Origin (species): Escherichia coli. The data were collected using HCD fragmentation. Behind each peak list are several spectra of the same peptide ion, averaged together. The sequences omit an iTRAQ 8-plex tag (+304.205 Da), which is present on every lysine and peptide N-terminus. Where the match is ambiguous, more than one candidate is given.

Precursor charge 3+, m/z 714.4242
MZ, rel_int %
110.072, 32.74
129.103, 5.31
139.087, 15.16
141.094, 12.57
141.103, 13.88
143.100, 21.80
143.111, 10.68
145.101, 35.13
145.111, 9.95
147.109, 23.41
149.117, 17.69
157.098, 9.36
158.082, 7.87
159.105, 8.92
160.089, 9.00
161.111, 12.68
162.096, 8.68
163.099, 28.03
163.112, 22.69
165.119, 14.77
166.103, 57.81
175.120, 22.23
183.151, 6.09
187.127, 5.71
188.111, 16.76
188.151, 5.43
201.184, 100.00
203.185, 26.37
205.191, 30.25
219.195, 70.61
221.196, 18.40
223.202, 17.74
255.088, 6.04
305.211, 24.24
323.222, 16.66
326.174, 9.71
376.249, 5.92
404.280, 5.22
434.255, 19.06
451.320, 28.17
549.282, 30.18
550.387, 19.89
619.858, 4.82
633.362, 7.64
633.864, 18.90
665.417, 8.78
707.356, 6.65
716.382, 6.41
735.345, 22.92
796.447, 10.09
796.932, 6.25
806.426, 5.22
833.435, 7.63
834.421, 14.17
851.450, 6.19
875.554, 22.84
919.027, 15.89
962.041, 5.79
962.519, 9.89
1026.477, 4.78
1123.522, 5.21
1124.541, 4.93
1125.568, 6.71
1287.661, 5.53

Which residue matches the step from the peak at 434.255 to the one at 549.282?
Gap of 115.027 observed, consistent with residue mass 115.027 for asparagine (N) with deamidation.

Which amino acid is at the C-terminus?
Lysine, i.e. K.

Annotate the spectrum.
451.320 (y1 +K) | 550.387 (y2 +V) | 665.417 (y3 +D) | 875.554 (y5 +PL) | 434.255 (b1 +E) | 549.282 (b2 +N(+0.98)) | 735.345 (b4 +GE) | 834.421 (b5 +V) | 633.864 (b6(2+) +K) | 796.447 (b9(2+) +PLD) | 707.356 (a4) | 806.426 (a5) | 305.211 (cleaved tag)

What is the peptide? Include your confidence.
EN(+0.98)GEVKPLDVK, high, 99%

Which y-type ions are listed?
y1, y2, y3 and y5.

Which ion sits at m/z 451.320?
It is y1 at m/z 451.320: the last residue (K), charge 1+.

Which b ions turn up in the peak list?
b1, b2, b4, b5, b6 and b9.

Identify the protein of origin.
Co-chaperonin GroES (groES, P0A6F9), residues 50 to 60.